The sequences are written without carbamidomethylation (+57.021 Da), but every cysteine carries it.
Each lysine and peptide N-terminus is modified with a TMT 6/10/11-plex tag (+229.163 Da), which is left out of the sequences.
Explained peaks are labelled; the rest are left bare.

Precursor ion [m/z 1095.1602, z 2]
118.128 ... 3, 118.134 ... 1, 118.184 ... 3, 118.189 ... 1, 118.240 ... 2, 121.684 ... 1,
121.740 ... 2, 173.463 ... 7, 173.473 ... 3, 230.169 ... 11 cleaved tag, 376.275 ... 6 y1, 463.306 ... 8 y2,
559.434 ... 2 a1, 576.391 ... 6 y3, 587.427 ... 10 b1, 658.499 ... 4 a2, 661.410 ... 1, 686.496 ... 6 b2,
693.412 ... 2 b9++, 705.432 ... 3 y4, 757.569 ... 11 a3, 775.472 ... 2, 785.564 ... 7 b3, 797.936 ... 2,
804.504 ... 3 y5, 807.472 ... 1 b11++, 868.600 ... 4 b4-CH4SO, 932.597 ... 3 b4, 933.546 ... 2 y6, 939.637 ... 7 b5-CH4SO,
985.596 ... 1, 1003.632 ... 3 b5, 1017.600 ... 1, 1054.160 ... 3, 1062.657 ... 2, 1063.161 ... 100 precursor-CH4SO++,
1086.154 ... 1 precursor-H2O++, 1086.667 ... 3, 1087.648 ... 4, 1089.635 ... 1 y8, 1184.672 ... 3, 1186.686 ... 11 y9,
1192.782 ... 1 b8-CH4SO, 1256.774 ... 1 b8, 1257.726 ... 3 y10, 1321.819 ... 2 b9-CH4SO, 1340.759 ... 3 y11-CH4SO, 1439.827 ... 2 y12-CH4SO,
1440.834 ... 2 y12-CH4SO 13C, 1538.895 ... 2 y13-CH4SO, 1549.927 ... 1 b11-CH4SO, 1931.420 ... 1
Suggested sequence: KVVM(ox)APGVEVEISK
Reliability: 99%
Modified residues: oxidation on M4
Chemical formula: C90[13C]12H176N19[15N]3O27S
Matched intensity: 83%
Backbone bonds with an ion: 12 of 13
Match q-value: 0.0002
Order not shown by the fragments: G7-V8

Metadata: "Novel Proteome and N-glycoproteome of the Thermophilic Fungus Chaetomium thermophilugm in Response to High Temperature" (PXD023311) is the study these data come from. The sample material stems from Thermochaetoides thermophila. Sample details: strain: CGMCC 3.17990; material: mycelium; medium: CCM medium; time: 3 days growth; temperature: 30, 50 and 55 °C mixed in one TMT set; fraction: 10. Peptides were produced with trypsin as the protease. Acquired on Q Exactive Plus with HCD.